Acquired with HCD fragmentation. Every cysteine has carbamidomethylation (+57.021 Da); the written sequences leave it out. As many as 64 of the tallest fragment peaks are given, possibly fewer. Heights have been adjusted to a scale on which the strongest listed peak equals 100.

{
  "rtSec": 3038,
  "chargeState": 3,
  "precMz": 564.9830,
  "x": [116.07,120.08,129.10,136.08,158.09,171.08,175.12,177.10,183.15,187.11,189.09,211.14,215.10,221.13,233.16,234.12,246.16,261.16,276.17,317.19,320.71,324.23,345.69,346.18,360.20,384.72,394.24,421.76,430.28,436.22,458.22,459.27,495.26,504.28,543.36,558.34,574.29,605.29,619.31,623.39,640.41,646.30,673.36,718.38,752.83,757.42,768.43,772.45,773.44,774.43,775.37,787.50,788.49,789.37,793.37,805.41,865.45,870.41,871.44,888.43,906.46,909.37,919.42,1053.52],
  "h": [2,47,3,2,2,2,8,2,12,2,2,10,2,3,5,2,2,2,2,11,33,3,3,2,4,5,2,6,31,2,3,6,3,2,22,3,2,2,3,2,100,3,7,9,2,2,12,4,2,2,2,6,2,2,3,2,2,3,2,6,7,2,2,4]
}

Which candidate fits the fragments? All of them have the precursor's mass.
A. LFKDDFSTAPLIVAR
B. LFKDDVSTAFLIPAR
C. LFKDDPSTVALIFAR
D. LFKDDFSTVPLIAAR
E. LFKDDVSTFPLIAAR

Answer: E, LFKDDVSTFPLIAAR.

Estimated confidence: 0.99
Peaks accounted for: 120.08 (F immonium), 158.09 (y1-NH3), 171.08 (internal ST-H2O), 175.12 (y1), 183.15 (internal PL-CO), 187.11 (internal VS), 189.09 (internal ST), 211.14 (internal PL), 215.10 (internal DV), 233.16 (a2), 246.16 (y2), 261.16 (b2), 276.17 (internal FK), 317.19 (y3), 320.71 (y6^2), 324.23 (internal PLI), 394.24 (y7^2), 430.28 (y4), 458.22 (internal KDDV), 504.28 (b4), 543.36 (y5), 619.31 (b5), 623.39 (y6-NH3), 640.41 (y6), 718.38 (b6), 805.41 (b7), 906.46 (b8), 1053.52 (b9)